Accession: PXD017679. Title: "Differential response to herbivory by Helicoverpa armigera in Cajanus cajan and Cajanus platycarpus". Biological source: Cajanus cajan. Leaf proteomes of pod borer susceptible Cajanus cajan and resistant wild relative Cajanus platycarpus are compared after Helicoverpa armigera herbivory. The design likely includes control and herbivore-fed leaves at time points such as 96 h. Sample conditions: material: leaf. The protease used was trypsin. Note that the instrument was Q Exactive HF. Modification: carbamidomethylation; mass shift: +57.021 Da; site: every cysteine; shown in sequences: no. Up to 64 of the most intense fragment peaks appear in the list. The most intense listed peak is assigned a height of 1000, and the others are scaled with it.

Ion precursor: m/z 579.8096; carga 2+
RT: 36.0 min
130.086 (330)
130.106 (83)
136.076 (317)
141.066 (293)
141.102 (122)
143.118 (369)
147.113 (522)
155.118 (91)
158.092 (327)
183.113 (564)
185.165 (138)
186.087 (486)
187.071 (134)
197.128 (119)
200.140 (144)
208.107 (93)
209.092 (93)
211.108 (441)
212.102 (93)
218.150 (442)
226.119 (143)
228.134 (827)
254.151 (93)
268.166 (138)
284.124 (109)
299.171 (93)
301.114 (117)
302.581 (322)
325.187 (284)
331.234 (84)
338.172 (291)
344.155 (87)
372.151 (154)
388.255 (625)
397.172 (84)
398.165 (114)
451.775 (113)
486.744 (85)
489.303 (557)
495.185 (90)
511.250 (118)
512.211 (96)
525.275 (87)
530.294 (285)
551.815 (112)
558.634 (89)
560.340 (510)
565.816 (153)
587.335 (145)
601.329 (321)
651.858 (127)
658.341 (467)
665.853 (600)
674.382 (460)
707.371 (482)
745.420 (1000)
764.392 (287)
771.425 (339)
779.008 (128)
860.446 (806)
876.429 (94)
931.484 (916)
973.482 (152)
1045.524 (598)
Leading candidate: INADANATGIAK [firm]
Modifications: none
Calculated monoisotopic mass: 1157.6041 Da
Mass error: +0.5 ppm
Share of listed intensity explained: 54%
Cleavages seen: 11 of 11
Protein: Cleavage and polyadenylation specificity factor 160 kDa subunit (KK1_016360, A0A151T474)
Taxon: Cajanus cajan
Stretches of unproven order: none
Peak labels: 130.09 y1-NH3; 147.11 y1; 158.09 int. NA-CO; 186.09 int. NA; 187.07 int. AD; 200.14 a2; 211.11 b2-NH3; 218.15 y2; 228.13 b2; 299.17 b3; 301.11 int. NAD; 331.23 y3; 344.16 int. NATG; 372.15 int. NADA; 388.26 y4; 397.17 b4-NH3; 489.30 y5; 560.34 y6; 674.38 y7; 745.42 y8; 860.45 y9; 931.48 y10; 1045.52 y11